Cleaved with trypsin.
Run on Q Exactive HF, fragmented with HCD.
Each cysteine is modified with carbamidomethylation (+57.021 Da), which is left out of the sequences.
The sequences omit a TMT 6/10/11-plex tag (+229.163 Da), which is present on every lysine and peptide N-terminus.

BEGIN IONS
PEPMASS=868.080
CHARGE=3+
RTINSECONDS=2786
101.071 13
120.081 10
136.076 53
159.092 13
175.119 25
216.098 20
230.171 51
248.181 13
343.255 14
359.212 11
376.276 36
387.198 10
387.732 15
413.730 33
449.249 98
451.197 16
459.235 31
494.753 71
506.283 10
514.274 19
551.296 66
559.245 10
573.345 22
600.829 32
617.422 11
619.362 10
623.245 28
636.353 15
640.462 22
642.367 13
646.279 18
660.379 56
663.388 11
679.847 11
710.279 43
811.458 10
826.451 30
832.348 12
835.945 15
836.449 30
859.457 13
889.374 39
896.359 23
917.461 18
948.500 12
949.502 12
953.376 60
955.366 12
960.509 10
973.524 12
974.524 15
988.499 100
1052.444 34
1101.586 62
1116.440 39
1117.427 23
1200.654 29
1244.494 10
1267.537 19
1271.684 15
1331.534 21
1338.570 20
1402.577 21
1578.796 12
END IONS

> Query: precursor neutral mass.
2601.218 Da. Working: subtract the proton mass 1.00728 from the m/z, then multiply by 3.

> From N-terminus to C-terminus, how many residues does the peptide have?
The peptide has 21 residues.

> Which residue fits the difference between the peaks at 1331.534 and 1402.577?
A residue mass of 71.037, that of alanine (A), matches the observed gap of 71.043.

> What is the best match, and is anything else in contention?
{"LTESPCALVASQYGWSGN(deam)M(ox)ER": 0.98}

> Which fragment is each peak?
imm(Q) (101.071), imm(Y) (136.076), imm(W) (159.092), y1 (175.119), internal-SQ (216.098), intact tag (230.171), b1 (343.255), y3-CH4SO (387.198), y3 (451.197), y5-CH4SO (559.245), b3 (573.345), y5 (623.245), b4-H2O (642.367), y6-CH4SO (646.279), b4 (660.379), y6 (710.279), y7 (896.359), b6 (917.461), y8 (953.376), a7 (960.509), b7 (988.499), y9-CH4SO (1052.444), b8 (1101.586), y9 (1116.440), b9 (1200.654), y10 (1244.494), y11-CH4SO (1267.537), b10 (1271.684), y11 (1331.534), y12-CH4SO (1338.570), y12 (1402.577)

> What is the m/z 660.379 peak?
The ion at m/z 660.379 is b4, corresponding to the first 4 residues (LTES), charge 1+.